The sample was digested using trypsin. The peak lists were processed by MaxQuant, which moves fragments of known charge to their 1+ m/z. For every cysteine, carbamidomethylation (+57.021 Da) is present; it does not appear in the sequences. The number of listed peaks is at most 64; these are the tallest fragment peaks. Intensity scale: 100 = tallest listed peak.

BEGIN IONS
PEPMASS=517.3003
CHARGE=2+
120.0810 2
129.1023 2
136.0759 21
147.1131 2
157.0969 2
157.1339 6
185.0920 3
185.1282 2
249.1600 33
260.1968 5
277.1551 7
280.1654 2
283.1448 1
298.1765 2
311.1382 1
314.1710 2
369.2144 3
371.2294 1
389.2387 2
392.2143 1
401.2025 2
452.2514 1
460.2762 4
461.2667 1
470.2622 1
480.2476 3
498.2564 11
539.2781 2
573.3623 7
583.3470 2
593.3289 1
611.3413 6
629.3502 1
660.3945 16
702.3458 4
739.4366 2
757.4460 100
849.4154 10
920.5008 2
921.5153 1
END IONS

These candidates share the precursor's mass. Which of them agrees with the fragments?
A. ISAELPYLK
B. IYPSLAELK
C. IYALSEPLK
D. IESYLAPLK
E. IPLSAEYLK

Answer: B

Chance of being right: 99%
Fragment annotation:
y7 757.4460
a2 249.1600
Y immonium 136.0759
y6 660.3945
int. PSLAE 498.2564
y5 573.3623
b2 277.1551
int. LA-CO 157.1339
int. PSLAEL 611.3413
y2 260.1968
y4 460.2762
int. PSLA 369.2144
int. PS 185.0920
int. PSL 298.1765
int. PSL-H2O 280.1654
y8 920.5008
y3 389.2387
y1 147.1131
int. LA 185.1282
y7-H2O 739.4366
int. LAE 314.1710
int. PS-CO 157.0969
y1-H2O 129.1023
int. SLAE 401.2025
y3-H2O 371.2294